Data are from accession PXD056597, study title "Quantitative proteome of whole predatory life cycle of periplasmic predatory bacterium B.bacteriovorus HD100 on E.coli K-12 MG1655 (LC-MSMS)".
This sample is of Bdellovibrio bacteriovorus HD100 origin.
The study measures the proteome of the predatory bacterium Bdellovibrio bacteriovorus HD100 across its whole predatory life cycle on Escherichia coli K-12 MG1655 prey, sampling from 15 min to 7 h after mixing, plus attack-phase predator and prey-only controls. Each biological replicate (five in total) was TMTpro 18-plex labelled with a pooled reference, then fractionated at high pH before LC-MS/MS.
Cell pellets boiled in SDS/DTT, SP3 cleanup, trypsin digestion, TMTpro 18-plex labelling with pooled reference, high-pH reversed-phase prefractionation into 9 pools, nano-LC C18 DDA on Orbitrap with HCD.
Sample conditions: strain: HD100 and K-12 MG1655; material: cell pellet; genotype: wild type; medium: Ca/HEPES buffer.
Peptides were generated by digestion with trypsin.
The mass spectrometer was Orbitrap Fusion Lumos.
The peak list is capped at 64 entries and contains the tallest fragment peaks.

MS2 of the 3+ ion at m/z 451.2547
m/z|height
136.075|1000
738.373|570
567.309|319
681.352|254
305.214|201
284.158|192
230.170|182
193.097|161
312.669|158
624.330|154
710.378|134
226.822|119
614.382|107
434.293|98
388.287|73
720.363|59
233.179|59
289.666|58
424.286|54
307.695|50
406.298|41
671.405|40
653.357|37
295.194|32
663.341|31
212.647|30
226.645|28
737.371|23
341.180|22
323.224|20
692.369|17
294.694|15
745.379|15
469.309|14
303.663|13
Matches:
1. (tmtpro)-FDGGGYK(tmtpro) (0.95)
Molecular formula: C50[13C]14H96N10[15N]4O17
Monoisotopic mass: 1350.7429 Da
Mass error: -0.5 ppm
Bond coverage: 4 of 6
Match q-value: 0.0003
Protein's organism: Bdellovibrio bacteriovorus
Neutral mass: 1350.742 Da
Fragment matches: 136.075: Y immonium, 738.373: b5, 567.309: b2, 681.352: b4, 305.214: intact tag, 624.330: b3, 710.378: a5, 614.382: y2, 434.293: y1-NH3, 720.363: b5-H2O, 424.286: a1, 307.695: y2²⁺, 671.405: y3, 653.357: a4, 663.341: b4-H2O